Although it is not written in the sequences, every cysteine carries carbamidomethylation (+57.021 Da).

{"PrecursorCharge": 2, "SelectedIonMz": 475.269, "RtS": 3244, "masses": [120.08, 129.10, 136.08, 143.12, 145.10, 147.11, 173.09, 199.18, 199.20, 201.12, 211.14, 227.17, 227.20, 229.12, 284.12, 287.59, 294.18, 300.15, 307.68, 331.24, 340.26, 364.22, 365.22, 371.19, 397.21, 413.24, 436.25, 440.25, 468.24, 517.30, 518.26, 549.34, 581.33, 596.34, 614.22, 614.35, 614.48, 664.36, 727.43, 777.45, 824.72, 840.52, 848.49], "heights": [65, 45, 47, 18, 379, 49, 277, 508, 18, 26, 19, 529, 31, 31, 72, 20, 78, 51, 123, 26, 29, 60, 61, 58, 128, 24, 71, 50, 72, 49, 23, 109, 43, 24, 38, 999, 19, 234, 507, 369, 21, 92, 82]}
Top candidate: TALDLAAFK - very strong, 99%
Modifications: none | Calculated mass: 948.5280 Da | Cleavages seen: 8 of 8 | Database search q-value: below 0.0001 | Protein: Serine/threonine-protein phosphatase 6 regulatory ankyrin repeat subunit B (ANKRD44, Q8N8A2) | Protein positions: 602-610 | Protein's organism: Homo sapiens | Neutral mass: 948.523 Da | Stretches of unproven order: none
Fragment assignments:
Imm-F: 120.08
y1-18: 129.10
a2: 145.10
y1: 147.11
b2: 173.09
y2: 294.18
internal ALD: 300.15
y3: 365.22
internal DLAA: 371.19
internal ALDL: 413.24
y4: 436.25
y5: 549.34
y6: 664.36
y7: 777.45
y8: 848.49

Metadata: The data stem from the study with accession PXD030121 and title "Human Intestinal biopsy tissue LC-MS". Source species: Homo sapiens. Sample details: material: colon biopsy tissue; clinical group: severe ulcerative colitis; treatment: none (no infliximab history). The proteins were cleaved with trypsin. Note that the data were acquired on Orbitrap Exploris 480 with HCD fragmentation.